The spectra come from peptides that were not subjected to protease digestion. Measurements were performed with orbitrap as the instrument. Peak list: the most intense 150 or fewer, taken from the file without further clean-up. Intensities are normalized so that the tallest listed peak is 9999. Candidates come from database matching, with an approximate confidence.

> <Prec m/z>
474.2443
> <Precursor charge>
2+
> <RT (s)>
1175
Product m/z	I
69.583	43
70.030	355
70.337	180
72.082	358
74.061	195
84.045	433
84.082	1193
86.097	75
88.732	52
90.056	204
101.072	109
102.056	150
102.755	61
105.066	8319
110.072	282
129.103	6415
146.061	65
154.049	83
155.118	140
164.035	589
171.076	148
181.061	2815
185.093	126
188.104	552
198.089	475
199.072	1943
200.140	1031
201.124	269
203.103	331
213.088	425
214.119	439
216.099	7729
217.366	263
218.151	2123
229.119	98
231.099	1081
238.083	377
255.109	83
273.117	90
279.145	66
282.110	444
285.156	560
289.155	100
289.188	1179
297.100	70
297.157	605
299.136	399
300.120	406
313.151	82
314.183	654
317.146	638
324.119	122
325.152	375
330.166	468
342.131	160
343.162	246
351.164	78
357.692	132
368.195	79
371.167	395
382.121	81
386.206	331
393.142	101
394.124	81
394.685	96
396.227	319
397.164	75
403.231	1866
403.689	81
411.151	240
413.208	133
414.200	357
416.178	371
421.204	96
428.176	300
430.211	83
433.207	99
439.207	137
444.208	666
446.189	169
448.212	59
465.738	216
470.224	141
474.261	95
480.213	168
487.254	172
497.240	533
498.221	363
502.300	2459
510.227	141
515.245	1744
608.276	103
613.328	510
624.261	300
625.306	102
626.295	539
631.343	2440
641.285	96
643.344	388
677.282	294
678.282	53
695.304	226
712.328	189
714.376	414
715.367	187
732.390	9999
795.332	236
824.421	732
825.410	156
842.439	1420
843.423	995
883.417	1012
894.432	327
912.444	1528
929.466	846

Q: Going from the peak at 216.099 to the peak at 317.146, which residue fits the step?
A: Observed 101.047, residue mass 101.048, matched to threonine (T).

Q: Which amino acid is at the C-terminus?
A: Alanine, A.

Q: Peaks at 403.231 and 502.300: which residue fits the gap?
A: Delta = 99.069; match: valine (V) (residue mass 99.068).

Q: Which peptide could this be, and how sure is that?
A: SQTEVNAKA, 0.99

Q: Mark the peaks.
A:
- 732.390: y7
- 216.099: b2
- 502.300: y5
- 631.343: y6
- 218.151: y2
- 199.072: b2-NH3
- 403.231: y4
- 842.439: y8-H2O
- 84.082: immonium K-NH3
- 289.188: y3
- 231.099: int. TE
- 200.140: y2-H2O
- 843.423: y8-NH3
- 444.208: int. TEVN
- 314.183: int. NAK
- 317.146: b3
- 285.156: int. VNA
- 188.104: a2
- 613.328: y6-H2O
- 198.089: b2-H2O
- 330.166: int. TEV
- 214.119: int. VN
- 84.045: immonium E-H2O
- 213.088: int. TE-H2O
- 714.376: y7-H2O
- 300.120: b3-NH3
- 299.136: b3-H2O
- 325.152: int. EVN-H2O
- 72.082: immonium V
- 414.200: int. EVNA
- 386.206: y4-NH3
- 203.103: int. TE-CO
- 428.176: b4-H2O
- 201.124: y2-NH3
- 343.162: int. EVN
- 90.056: y1
- 74.061: immonium T
- 712.328: b7-H2O
- 715.367: y7-NH3
- 446.189: b4
- 102.056: immonium E
- 357.692: y7-H2O^2
- 101.072: immonium Q
- 289.155: a3
- 229.119: int. EV
- 641.285: b6-H2O
- 421.204: b8-NH3^2

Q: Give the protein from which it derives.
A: Leucine zipper putative tumor suppressor 1 (LZTS1, Q9Y250), residues 401 to 409.

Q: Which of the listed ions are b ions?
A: b2, b3 and b4.

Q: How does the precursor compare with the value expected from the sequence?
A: Error in ppm: +2.2 (calculated m/z 474.2433).

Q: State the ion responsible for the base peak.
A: The ion observed at m/z 732.390 is y7. It represents the last 7 residues (TEVNAKA), charge 1+.